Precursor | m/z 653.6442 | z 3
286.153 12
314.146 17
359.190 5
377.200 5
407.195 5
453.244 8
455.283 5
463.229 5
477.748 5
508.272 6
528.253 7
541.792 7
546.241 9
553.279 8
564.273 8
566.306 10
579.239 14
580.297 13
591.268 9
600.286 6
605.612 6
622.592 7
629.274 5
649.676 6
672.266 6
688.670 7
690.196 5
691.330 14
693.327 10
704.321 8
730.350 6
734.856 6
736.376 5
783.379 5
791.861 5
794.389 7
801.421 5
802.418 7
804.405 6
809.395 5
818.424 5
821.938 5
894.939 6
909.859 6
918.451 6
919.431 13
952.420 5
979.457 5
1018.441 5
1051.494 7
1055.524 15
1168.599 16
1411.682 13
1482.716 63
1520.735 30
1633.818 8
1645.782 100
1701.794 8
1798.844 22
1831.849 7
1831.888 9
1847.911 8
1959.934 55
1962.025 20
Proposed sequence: (+26)-TWYANEIHNLQDAETK
Posterior probability: 0.75
Labelled peaks: y3 (377.200) | y6 (691.330) | y7 (804.405) | y8 (918.451) | y9 (1055.524) | y9^2 (528.253) | y10 (1168.599) | y12 (1411.682) | y13 (1482.716) | y14 (1645.782) | y15 (1831.849) | b2 (314.146) | b13^2 (791.861) | y3-H2O (359.190) | y5-NH3 (546.241) | a2 (286.153)

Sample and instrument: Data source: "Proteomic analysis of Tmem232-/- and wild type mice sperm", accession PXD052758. In terms of species, the sample is from Mus musculus. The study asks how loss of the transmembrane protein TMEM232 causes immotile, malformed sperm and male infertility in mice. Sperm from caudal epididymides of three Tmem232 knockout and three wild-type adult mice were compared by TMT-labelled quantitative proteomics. Digested with trypsin. Instrument used: timsTOF Pro. Multiply charged fragments may be listed at their singly charged m/z, since the data were charge-deconvoluted.